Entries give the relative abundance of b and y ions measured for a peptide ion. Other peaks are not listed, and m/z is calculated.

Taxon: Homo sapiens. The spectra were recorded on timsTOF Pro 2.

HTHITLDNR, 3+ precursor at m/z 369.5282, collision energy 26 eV
239.114 82 b2
289.162 60 y2
309.664 62 y5++
352.198 49 b6++
376.173 62 b3
404.189 100 y3
517.273 68 y4
618.321 39 y5

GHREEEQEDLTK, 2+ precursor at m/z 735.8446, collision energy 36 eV
248.160 55 y2
361.245 100 y3
476.271 42 y4
605.314 16 y5
609.274 11 b5
738.317 72 b6
866.375 11 b7
995.418 40 b8
1110.445 15 b9
1120.500 27 y9
1223.529 30 b10
1324.576 31 b11

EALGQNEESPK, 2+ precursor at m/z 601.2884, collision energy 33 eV
331.198 57 y3
589.283 59 y5
703.326 50 y6
831.384 100 y7
871.379 57 b8
888.406 70 y8
1001.490 22 y9

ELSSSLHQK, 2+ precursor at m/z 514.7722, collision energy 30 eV
243.134 9 b2
275.171 21 y2
412.230 52 y3
525.314 62 y4
612.346 57 y5
699.378 40 y6
786.410 100 y7
882.432 9 b8
899.495 19 y8

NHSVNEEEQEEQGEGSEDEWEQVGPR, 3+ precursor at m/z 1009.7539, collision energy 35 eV
252.109 45 b2
272.172 50 y2
329.193 96 y3
428.262 20 y4
556.320 61 y5
598.744 43 b10++
622.781 86 y10++
663.266 100 b11++
666.297 71 y11++
681.295 41 b6
685.363 73 y6
694.807 84 y12++
727.295 41 b12++
755.806 86 b13++
759.329 93 y13++
787.840 89 y14++
810.338 39 b7
820.327 88 b14++
848.838 55 b15++
851.869 57 y15++
871.442 50 y7
916.390 43 y16++
939.380 39 b8
956.875 20 b17++
980.911 100 y17++
1000.485 43 y8
1014.388 96 b18++
1044.941 45 y18++
1067.439 48 b9
1078.910 46 b19++
1171.949 57 b20++
1236.471 38 b21++
1244.554 45 y10
1325.524 46 b11
1350.034 38 b23++
1574.672 43 y14

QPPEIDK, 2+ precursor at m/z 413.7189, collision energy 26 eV
226.119 49 b2
262.140 26 y2
323.171 11 b3
375.224 26 y3
504.266 35 y4
565.298 25 b5
601.319 100 y5
680.325 15 b6
698.372 24 y6

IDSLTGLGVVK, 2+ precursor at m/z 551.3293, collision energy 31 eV
229.118 28 b2
246.181 16 y2
316.150 26 b3
345.250 14 y3
402.271 30 y4
429.234 12 b4
515.355 14 y5
530.282 26 b5
572.377 50 y6
587.304 21 b6
673.424 100 y7
786.508 28 y8
856.477 6 b9
873.540 32 y9
988.567 38 y10

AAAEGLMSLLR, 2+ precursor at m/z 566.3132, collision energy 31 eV
214.119 25 b3
288.203 18 y2
343.161 17 b4
400.183 27 b5
401.287 34 y3
488.319 49 y4
513.267 24 b6
619.360 100 y5
732.444 44 y6
789.465 69 y7
918.508 25 y8
989.545 50 y9
1060.582 8 y10

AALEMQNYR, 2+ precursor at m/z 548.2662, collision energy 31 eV
256.166 11 b3
338.182 17 y2
385.208 20 b4
452.225 18 y3
580.284 35 y4
711.324 100 y5
758.350 13 b7
840.367 48 y6
953.451 30 y7
1024.488 3 y8

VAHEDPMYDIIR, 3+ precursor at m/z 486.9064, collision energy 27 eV
288.203 12 y2
308.172 12 b3
340.192 25 y5++
401.287 23 y3
437.214 7 b4
516.314 100 y4
552.241 33 b5
649.294 30 b6
679.377 45 y5
680.322 33 y11++
780.334 42 b7
810.418 15 y6
907.471 13 y7
943.398 12 b8
1058.425 6 b9

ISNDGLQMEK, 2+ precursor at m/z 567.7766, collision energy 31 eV
487.215 100 b5
648.339 85 y5
705.360 23 y6
820.387 48 y7
934.430 44 y8
1021.462 71 y9

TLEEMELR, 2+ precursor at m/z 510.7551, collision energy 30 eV
215.139 21 b2
288.203 21 y2
417.246 26 y3
473.224 23 b4
548.286 55 y4
604.265 6 b5
677.329 50 y5
733.307 11 b6
806.371 100 y6
919.455 36 y7